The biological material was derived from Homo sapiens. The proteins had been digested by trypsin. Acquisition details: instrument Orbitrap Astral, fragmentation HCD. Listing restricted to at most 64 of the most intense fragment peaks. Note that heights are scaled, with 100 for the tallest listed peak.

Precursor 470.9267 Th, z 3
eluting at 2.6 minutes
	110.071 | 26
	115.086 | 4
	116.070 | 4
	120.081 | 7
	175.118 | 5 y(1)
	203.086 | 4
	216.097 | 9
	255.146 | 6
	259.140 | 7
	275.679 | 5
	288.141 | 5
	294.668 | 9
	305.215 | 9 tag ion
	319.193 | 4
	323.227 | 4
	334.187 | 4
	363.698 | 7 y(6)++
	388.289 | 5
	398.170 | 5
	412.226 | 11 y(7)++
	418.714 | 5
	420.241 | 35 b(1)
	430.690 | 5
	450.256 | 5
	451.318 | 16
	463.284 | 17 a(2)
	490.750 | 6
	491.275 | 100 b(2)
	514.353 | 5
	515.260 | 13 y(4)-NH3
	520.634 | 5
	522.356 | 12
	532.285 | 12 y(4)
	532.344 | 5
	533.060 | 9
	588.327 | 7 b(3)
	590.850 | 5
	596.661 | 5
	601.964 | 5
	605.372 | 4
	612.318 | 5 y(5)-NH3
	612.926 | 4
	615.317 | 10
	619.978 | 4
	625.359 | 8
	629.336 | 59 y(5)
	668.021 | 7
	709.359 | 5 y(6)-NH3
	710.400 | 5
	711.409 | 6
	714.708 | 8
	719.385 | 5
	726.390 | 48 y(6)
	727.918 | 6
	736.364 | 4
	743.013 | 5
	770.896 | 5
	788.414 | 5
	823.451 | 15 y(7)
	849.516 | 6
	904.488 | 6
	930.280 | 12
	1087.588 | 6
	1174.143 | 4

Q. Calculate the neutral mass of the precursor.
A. A neutral mass of 1409.758 Da follows from (m/z − 1.00728) × 3.

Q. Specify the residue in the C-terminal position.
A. Arginine, symbol R.

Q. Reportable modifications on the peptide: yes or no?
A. Yep: a TMTpro tag on the N-terminus.

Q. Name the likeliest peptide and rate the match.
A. [TMTpro]-DAPPPPPPYR
Match confidence: 99%

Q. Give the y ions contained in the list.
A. y1, y4, y5, y6 and y7.